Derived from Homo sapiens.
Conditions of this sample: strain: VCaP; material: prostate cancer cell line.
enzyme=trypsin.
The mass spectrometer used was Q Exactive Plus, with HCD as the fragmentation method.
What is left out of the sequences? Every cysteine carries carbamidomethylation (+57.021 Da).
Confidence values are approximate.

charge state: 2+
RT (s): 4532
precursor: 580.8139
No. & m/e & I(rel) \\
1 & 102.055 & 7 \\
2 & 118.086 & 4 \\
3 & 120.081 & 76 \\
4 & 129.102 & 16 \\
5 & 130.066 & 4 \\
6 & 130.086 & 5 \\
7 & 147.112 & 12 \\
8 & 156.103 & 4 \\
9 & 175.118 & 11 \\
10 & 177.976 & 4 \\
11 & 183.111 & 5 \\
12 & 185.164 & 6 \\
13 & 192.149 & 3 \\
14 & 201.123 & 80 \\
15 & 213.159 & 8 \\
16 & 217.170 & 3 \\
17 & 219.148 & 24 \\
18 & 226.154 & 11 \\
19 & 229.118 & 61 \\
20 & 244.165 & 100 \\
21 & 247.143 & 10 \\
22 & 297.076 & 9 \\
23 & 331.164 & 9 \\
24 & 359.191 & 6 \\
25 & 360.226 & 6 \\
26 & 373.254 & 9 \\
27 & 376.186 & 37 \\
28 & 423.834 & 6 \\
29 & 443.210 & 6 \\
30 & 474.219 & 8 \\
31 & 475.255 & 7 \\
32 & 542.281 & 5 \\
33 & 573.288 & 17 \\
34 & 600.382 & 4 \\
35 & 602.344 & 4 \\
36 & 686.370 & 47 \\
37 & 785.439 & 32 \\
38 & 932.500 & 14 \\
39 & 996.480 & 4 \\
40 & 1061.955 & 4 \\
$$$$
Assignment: DLFVIVDDPK, 99%
Mods: none
Elemental formula: C54H85N11O17
Precursor mass error: +0.7 ppm
Matched intensity: 86%
Bond coverage: 8 of 9
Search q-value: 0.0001
Protein: Sorting nexin-30 (SNX30, Q5VWJ9)
Location: 90-99
Taxon: Homo sapiens
Observed mass: 1159.613 Da
Fragment assignments:
- F immonium, 120.081
- y1-H2O, 129.102
- y1-NH3, 130.086
- y1, 147.112
- int(VI-CO), 185.164
- a2, 201.123
- int(VI), 213.159
- int(FV-CO), 219.148
- y2-H2O, 226.154
- b2, 229.118
- y2, 244.165
- int(FV), 247.143
- y3, 359.191
- int(LFV), 360.226
- b3, 376.186
- int(IVDD), 443.210
- y4, 474.219
- b4, 475.255
- y5, 573.288
- y6, 686.370
- y7, 785.439
- y8, 932.500